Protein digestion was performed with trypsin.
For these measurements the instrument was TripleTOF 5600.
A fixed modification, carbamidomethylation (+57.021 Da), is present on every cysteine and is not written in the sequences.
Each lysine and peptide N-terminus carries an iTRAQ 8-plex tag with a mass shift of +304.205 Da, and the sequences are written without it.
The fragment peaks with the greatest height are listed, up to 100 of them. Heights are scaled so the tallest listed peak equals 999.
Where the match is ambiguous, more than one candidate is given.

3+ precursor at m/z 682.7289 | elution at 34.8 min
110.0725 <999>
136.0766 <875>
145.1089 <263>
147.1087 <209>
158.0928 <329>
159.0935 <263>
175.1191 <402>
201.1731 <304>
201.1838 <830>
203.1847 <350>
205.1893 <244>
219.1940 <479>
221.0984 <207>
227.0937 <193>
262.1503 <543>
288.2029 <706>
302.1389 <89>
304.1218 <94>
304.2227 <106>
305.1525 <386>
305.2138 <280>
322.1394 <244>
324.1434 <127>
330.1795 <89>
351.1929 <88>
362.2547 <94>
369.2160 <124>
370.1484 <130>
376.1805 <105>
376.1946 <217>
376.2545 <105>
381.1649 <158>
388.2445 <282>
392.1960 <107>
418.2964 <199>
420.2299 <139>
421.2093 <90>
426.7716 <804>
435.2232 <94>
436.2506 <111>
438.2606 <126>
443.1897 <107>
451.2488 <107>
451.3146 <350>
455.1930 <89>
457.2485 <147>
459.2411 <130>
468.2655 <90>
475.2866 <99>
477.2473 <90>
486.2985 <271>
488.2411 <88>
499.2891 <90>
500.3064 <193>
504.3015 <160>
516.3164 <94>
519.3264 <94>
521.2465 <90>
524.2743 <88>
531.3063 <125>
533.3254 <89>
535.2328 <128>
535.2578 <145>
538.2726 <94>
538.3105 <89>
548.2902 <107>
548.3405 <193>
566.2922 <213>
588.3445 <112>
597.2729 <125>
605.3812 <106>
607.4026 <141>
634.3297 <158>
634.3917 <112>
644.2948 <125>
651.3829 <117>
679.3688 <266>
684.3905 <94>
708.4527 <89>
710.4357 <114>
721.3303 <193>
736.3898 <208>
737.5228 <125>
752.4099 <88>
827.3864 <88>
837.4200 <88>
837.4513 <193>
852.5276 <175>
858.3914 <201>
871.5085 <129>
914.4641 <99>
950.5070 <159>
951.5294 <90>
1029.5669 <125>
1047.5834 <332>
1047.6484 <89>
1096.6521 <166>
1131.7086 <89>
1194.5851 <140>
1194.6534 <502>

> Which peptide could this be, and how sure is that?
KDFPLTGYVELR
Confidence: secure

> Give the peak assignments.
y1 at 175.1191; y2 at 288.2029; y4 at 516.3164; y5 at 679.3688; y6 at 736.3898; y7 at 837.4513; y9 at 1047.5834; y10 at 1194.6534; b1 at 737.5228; b2 at 852.5276; b2²⁺ at 426.7716; b3²⁺ at 500.3064; b4 at 1096.6521; b5²⁺ at 605.3812; y1-NH3 at 158.0928; y4-NH3 at 499.2891; y9-H2O at 1029.5669; int. TGY at 322.1394; int. PLTG at 369.2160; int. TGYV at 421.2093; int. LTGY at 435.2232; imm. Y at 136.0766; tag ion at 305.2138